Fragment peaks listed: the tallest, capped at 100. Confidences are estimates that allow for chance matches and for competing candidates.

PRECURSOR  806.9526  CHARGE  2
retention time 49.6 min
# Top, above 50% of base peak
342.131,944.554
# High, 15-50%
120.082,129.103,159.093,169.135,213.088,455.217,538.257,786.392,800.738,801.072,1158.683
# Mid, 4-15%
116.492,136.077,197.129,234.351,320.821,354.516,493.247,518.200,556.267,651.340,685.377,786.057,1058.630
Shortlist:
* PDEITIPMILETLK (high)
Mods: none
Calculated monoisotopic mass: 1611.8793 Da
Error: +7.0 ppm
Bond coverage: 5 of 13
Specificity: one end was not made by the enzyme
Stretches of unproven order: P1-D2, P7-K14
Peak labels: y8 (944.554), b3 (342.131), y10 (1158.683), b5-18 (538.257), b4 (455.217), b2 (213.088), y1-18 (129.103), b5 (556.267), b6-18 (651.340)

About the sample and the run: Enzymatic digestion was performed using trypsin. Fragmentation: HCD; instrument: Orbitrap Exploris 480.